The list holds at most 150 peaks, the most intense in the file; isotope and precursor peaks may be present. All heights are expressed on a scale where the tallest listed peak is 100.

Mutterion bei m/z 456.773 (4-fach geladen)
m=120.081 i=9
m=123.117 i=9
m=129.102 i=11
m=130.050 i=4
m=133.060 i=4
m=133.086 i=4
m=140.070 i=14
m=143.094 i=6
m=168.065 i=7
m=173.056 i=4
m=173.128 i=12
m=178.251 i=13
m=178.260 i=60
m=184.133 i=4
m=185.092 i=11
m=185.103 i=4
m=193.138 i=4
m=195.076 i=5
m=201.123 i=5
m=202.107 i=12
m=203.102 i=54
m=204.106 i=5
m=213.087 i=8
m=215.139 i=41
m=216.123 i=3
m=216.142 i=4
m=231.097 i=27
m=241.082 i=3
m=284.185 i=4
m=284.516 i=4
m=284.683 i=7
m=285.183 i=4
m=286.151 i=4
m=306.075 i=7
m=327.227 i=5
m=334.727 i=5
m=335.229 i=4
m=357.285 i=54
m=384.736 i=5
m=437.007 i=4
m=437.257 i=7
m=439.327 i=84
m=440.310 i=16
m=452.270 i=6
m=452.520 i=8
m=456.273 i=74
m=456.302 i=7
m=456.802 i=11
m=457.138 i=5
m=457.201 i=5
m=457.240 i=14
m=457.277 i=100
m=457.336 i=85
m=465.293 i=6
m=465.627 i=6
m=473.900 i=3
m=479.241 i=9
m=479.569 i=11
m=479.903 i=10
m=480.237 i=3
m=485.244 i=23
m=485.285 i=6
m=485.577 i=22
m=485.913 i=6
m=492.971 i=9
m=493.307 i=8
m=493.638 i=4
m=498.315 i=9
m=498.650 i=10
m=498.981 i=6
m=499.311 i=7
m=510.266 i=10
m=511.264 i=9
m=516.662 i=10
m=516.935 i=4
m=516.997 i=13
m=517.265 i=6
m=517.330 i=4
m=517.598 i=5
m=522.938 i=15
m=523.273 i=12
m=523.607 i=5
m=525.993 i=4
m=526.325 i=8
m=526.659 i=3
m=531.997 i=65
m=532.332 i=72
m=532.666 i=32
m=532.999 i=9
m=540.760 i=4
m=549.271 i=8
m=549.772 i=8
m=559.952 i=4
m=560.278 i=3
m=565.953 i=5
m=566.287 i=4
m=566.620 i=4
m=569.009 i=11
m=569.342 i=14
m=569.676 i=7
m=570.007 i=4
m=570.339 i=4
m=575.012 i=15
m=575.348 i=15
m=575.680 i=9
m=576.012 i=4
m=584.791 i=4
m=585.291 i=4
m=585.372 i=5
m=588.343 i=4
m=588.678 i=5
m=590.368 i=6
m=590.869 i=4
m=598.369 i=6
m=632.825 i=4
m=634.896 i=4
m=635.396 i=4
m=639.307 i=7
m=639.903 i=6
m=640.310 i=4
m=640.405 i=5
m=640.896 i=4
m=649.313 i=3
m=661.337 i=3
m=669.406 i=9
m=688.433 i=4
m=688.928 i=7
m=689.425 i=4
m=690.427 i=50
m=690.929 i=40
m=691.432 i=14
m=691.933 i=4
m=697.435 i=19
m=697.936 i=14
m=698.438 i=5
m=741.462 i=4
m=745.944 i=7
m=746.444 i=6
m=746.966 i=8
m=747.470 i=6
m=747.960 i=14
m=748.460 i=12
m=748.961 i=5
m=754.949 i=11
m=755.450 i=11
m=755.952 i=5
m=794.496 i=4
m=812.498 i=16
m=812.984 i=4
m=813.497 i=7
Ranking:
1. TETVLRQAIAERIKPV 0.99
Calculated monoisotopic mass: 1823.0629 Da
Cleavages seen: 8 of 15
Protein: Elongation factor 2 (EEF2, P13639)
Location: 139-154
Taxon: Homo sapiens
Order not fixed by the main ion series: R6-I9, E11-K14, P15-V16
Identified fragments: 215.14 (y2); 741.46 (y6); 812.50 (y7); 640.90 (y11++); 697.44 (y12++); 465.29 (y12+++); 746.97 (y13++); 498.32 (y13+++); 532.00 (y14+++); 575.01 (y15+++); 231.10 (b2); 688.43 (y12-H2O++); 688.93 (y12-NH3++); 213.09 (b2-H2O); 203.10 (a2); 452.27 (precursor-H2O++++); 452.52 (precursor-NH3++++); 204.11 (a2 isotope); 216.14 (y2 isotope); 465.63 (y12+++ isotope); 498.65 (y13+++ isotope); 498.98 (y13+++ 2nd isotope); 499.31 (y13+++ 3rd isotope); 532.33 (y14+++ isotope); 532.67 (y14+++ 2nd isotope); 533.00 (y14+++ 3rd isotope); 575.35 (y15+++ isotope); 575.68 (y15+++ 2nd isotope); 576.01 (y15+++ 3rd isotope); 689.43 (y12-NH3++ isotope); 697.94 (y12++ isotope); 698.44 (y12++ 2nd isotope); 747.47 (y13++ isotope); 813.50 (y7 isotope)

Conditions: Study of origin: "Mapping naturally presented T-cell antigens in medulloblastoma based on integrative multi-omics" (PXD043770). Sample source (organism): Homo sapiens. No enzymatic digestion preceded the measurement of these peptides. Instrument: Orbitrap Fusion Lumos (fragmentation by HCD).